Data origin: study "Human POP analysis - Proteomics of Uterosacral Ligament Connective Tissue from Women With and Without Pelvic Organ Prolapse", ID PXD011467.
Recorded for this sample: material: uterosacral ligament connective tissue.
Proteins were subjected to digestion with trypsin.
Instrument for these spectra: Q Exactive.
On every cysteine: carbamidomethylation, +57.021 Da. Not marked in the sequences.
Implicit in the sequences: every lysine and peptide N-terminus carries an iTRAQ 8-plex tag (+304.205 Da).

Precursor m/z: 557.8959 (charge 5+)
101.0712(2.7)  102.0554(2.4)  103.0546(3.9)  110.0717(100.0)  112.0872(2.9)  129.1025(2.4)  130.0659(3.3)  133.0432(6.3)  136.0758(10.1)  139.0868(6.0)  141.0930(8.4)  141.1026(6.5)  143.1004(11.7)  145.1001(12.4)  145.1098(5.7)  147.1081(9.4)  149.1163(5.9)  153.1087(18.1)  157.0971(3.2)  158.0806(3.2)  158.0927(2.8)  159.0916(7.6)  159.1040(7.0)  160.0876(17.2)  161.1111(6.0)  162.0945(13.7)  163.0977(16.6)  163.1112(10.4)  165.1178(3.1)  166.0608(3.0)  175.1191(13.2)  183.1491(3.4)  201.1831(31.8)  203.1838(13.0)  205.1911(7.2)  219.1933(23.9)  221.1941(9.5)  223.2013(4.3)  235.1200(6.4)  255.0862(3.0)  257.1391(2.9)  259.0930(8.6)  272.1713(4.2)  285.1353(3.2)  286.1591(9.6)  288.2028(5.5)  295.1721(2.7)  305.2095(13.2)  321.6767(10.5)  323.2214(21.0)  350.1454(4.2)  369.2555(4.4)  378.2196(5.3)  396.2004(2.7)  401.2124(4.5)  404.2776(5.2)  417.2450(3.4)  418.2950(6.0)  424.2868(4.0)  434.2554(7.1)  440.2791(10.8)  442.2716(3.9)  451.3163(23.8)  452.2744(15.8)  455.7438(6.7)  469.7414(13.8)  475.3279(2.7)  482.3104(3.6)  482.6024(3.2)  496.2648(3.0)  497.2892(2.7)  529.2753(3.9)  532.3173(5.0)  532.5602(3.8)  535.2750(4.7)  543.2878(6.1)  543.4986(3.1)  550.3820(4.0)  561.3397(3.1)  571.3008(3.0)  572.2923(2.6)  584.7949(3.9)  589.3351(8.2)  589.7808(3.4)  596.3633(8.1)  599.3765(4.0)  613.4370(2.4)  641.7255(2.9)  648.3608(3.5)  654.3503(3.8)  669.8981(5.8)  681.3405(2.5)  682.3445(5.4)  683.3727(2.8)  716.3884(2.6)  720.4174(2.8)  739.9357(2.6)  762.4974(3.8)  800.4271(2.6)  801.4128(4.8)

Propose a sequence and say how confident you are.
#1 FHPDHFTCTFCLRPLTK (prob. 99%)

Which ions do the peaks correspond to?
451.32 → y1
762.50 → y4
596.36 → y7^2
669.90 → y8^2
720.42 → y9^2
800.43 → y10^2
452.27 → b1
589.34 → b2
295.17 → b2^2
801.41 → b4
401.21 → b4^2
469.74 → b5^2
396.20 → b7^3
584.79 → b7-H2O^2
424.29 → a1
561.34 → a2
350.15 → internal HPD
110.07 → H immonium
112.09 → R-NH3 immonium
133.04 → C(cam) immonium
305.21 → intact tag